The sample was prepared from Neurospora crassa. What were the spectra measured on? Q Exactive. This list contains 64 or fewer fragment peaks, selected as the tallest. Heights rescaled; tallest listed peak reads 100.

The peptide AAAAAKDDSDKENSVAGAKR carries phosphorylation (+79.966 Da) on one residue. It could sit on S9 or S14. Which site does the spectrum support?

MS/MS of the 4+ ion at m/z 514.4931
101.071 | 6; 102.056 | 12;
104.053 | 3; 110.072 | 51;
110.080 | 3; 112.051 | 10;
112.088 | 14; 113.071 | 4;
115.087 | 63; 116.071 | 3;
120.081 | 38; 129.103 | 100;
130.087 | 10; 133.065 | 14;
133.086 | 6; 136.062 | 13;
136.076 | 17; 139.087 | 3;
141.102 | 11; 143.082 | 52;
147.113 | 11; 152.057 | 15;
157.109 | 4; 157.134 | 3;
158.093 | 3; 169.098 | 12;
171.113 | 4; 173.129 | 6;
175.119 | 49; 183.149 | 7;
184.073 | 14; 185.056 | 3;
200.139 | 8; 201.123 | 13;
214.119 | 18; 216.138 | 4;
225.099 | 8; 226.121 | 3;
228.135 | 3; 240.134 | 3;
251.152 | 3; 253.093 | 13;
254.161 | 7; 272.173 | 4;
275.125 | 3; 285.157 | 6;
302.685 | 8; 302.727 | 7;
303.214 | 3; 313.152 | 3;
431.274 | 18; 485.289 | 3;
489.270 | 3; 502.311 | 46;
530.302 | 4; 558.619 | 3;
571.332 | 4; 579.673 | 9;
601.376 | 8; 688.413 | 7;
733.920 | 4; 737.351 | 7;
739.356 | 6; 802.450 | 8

The modification must be on S9, not on S14, to fit y10++ at 530.302, y7 at 688.413 and y8 at 802.450. The modification is assigned to S9: AAAAAKDDS(ph)DKENSVAGAKR.

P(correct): 0.99
Marked peaks: [(175.119, "y1"), (303.214, "y2"), (431.274, "y4"), (216.138, "y4++"), (502.311, "y5"), (601.376, "y6"), (688.413, "y7"), (802.450, "y8"), (530.302, "y10++"), (143.082, "b2"), (214.119, "b3"), (285.157, "b4"), (157.109, "y1-H2O"), (158.093, "y1-NH3"), (485.289, "y5-NH3"), (737.351, "y14-H3PO4++"), (115.087, "a2"), (228.135, "internal-VAG"), (102.056, "imm E"), (112.088, "imm R-NH3")]